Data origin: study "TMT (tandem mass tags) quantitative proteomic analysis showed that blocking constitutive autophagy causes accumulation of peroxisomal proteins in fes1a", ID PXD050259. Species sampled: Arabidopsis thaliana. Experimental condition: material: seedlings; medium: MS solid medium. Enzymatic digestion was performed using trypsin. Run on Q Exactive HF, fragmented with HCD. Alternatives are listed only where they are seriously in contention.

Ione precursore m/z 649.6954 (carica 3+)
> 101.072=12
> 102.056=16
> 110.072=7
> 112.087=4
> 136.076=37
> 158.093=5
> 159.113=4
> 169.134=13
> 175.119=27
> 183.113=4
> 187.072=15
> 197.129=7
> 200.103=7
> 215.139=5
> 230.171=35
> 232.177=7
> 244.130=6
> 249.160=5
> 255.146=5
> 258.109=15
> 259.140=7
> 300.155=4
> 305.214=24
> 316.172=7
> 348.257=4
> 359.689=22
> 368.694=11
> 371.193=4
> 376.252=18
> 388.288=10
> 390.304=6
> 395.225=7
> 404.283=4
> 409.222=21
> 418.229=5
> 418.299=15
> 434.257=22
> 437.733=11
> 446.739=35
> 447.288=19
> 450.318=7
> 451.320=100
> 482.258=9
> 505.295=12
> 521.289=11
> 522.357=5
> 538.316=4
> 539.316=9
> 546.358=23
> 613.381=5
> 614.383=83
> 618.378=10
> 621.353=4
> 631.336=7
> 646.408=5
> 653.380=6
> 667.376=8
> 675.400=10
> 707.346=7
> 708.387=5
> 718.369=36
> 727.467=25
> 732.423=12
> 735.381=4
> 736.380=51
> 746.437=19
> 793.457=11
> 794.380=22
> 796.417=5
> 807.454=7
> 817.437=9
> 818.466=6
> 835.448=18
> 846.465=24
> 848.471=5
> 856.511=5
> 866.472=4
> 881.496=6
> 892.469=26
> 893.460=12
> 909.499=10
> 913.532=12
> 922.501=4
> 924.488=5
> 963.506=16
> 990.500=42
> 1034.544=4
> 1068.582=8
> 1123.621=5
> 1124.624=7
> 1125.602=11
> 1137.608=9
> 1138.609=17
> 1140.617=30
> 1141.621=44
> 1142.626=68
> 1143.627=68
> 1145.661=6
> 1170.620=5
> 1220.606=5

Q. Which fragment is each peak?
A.
451.32  y(1)+
614.38  y(2)+
727.47  y(3)+
856.51  y(4)+
913.53  y(5)+
434.26  b(1)+
521.29  b(2)+
736.38  b(4)+
835.45  b(5)+
892.47  b(6)+
963.51  b(7)+
1034.54  b(8)+
1220.61  b(10)+
631.34  b(3)-H2O+
718.37  b(4)-H2O+
817.44  b(5)-H2O+
621.35  a(3)+
708.39  a(4)+
807.45  a(5)+
200.10  int. GAA
244.13  int. SVG
258.11  int. AGE
300.16  int. GEL
371.19  int. AGEL
101.07  imm Q
102.06  imm E
136.08  imm Y
305.21  intact tag

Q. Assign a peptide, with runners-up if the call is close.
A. [TMTpro]-ESQSVGAAGELYK[TMTpro] - firm, 99%

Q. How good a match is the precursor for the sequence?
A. A theoretical m/z of 649.6941 puts the error at +1.9 ppm.

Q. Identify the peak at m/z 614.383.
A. The ion at m/z 614.383 is y(2)+, corresponding to the last 2 residues (YK), charge 1+.

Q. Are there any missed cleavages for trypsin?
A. Zero.